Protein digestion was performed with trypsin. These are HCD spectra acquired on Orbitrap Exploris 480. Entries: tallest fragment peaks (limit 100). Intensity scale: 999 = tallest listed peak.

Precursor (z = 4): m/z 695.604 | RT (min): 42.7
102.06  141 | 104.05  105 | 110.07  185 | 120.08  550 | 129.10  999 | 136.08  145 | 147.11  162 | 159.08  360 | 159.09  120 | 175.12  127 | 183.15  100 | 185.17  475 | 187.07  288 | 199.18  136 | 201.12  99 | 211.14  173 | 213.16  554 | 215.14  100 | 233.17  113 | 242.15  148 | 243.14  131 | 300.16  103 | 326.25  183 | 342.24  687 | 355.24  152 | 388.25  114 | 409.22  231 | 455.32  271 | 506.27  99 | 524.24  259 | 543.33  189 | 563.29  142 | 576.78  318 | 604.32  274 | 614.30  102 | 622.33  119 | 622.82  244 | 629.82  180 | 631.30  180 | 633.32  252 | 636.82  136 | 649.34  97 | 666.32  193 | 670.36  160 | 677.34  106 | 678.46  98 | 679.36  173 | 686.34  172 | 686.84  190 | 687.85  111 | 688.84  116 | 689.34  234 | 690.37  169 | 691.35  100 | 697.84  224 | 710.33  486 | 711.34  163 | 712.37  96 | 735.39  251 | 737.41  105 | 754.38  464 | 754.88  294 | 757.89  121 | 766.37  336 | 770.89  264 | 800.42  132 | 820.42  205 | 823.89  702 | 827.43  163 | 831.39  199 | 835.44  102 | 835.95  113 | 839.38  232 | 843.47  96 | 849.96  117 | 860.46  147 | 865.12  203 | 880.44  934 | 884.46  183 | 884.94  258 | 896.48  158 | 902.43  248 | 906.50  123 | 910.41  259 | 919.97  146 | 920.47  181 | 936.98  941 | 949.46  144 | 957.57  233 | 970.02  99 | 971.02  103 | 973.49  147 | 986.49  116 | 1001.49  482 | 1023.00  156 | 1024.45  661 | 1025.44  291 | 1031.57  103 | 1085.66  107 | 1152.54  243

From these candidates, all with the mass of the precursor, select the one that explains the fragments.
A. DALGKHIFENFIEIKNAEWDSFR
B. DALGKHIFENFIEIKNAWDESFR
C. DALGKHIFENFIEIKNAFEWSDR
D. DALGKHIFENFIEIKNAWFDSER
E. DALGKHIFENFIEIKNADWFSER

Answer A: DALGKHIFENFIEIKNAEWDSFR.

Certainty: 99%
Fragment assignments: y(1) = 175.12 | y(3) = 409.22 | y(4) = 524.24 | y(5) = 710.33 | y(6) = 839.38 | y(7) = 910.41 | y(8) = 1024.45 | y(9) = 1152.54 | y(9)^2 = 576.78 | y(10)^2 = 633.32 | y(11)^2 = 697.84 | y(12)^2 = 754.38 | y(14)^2 = 884.94 | y(15)^2 = 949.46 | y(16)^2 = 1023.00 | y(20)^3 = 827.43 | y(21)^3 = 865.12 | b(2) = 187.07 | b(3) = 300.16 | b(5)^2 = 243.14 | b(6) = 622.33 | b(9)^2 = 506.27 | b(10)^2 = 563.29 | b(11)^2 = 636.82 | b(13)^2 = 757.89 | b(17)^2 = 971.02 | y(11)-H2O^2 = 688.84 | b(6)-H2O = 604.32 | a(2) = 159.08 | precursor-NH3^4 = 691.35 | internal ALG = 242.15 | immonium E = 102.06 | immonium H = 110.07 | immonium F = 120.08 | immonium W = 159.09